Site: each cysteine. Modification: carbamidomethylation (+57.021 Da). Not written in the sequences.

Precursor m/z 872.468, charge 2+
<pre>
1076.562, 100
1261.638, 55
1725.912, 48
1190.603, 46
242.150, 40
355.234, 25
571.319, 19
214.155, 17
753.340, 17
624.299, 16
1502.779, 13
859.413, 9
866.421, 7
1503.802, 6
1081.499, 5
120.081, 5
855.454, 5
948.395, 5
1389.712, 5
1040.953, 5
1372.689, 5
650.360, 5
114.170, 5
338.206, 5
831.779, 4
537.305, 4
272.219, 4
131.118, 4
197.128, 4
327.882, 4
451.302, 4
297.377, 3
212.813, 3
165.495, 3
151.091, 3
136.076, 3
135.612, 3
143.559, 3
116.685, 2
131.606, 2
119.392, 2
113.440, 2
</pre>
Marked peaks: [(624.299, "y6"), (753.340, "y7"), (866.421, "y8"), (1076.562, "y10"), (1190.603, "y11"), (1261.638, "y12"), (1389.712, "y13"), (1502.779, "y14"), (242.150, "b2"), (355.234, "b3"), (338.206, "b3-NH3"), (537.305, "b5-NH3"), (650.360, "b6-H2O"), (214.155, "a2"), (120.081, "imm. F")]
Suggested sequence: QLLQANPILESFGN(deam)AK [80%]; else other [20%]

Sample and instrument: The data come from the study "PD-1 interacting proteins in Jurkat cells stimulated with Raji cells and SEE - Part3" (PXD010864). The analysed material came from Homo sapiens. Affinity purification-mass spectrometry of Twin-Strep-tagged PD-1 expressed in Jurkat T cells to define the PD-1 interactome after contact with Raji B cells, with or without PD-L1 and the superantigen SEE. Cells were lysed before or 2 and 5 min after contact, with untagged PD-1 Jurkat cells as specificity controls, in three biological replicates. The runs here are peak lists from data-dependent runs used for spectral library building. Recorded for this sample: strain: Jurkat T cells with Raji B cells; material: cell lysate; extract: Strep-Tactin affinity purification of PD-1 complexes. Protein digestion was performed with trypsin. Instrument | Orbitrap Fusion Lumos. The software merged each recognised isotope cluster into one peak at charge 1.